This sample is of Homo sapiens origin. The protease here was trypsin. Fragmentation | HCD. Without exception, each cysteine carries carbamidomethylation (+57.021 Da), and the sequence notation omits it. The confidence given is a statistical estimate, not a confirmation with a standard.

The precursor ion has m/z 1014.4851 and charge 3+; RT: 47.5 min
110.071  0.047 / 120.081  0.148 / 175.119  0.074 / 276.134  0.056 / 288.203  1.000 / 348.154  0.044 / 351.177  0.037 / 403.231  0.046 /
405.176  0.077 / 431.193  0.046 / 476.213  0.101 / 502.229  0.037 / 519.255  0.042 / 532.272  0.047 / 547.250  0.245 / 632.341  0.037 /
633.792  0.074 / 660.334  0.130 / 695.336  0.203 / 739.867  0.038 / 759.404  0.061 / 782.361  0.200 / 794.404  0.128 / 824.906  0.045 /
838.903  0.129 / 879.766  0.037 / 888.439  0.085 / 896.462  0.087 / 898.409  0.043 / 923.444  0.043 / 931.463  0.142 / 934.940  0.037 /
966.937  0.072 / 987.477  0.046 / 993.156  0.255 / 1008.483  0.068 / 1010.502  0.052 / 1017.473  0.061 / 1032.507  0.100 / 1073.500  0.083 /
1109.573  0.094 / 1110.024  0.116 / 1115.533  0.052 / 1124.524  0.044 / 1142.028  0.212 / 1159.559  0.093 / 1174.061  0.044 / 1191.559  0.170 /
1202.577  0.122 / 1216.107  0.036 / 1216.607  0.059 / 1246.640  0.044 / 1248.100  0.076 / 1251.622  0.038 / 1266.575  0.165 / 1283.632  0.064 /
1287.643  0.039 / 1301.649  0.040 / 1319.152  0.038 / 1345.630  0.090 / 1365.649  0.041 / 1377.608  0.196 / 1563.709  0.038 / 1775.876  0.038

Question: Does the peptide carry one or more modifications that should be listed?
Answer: Affirmative: oxidation on M19.

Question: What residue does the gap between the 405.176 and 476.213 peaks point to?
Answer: The observed gap, 71.037, agrees with the residue mass of alanine (A), 71.037.

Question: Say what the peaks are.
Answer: {"y1": 175.119, "y2": 288.203, "y3": 403.231, "y4": 532.272, "y5": 695.336, "y6": 794.404, "y7": 931.463, "y8": 1032.507, "y10": 1266.575, "y10 2+": 633.792, "y11": 1365.649, "y12 2+": 739.867, "y15 2+": 898.409, "y16 2+": 966.937, "y18 2+": 1073.500, "y19 2+": 1142.028, "y20 2+": 1191.559, "y21 2+": 1248.100, "b3": 276.134, "b4": 405.176, "b5": 476.213, "b6": 547.250, "b7": 660.334, "b8": 759.404, "b9": 896.462, "b10": 1010.502, "b11": 1109.573, "b12": 1246.640, "b15": 1563.709, "b15 2+": 782.361, "b16 2+": 838.903, "b17": 1775.876, "b17 2+": 888.439, "b21 2+": 1124.524, "b22 2+": 1174.061, "y10-CH4SO": 1202.577, "y11-CH4SO": 1301.649, "y16-CH4SO 2+": 934.940, "y19-CH4SO 2+": 1110.024, "y20-CH4SO 2+": 1159.559, "y21-CH4SO 2+": 1216.107, "b18-NH3 2+": 923.444, "a6": 519.255, "a7": 632.341, "precursor-CH4SO 3+": 993.156, "precursor-H2O 3+": 1008.483, "int FEA": 348.154, "int VHN": 351.177, "H immonium": 110.071, "F immonium": 120.081, "y21-CH4SO 2+ isotope": 1216.607}

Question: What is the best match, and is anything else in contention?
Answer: AGFEAAIVHNVHSDDLVSM(ox)THVYEDLR
Chance of being right: 99%

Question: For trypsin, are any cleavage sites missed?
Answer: Count: 0.

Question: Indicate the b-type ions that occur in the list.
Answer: b3, b4, b5, b6, b7, b8, b9, b10, b11, b12, b15, b16, b17, b21 and b22.

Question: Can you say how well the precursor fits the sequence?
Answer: Calculation gives m/z 1014.4856, hence an error of -0.5 ppm.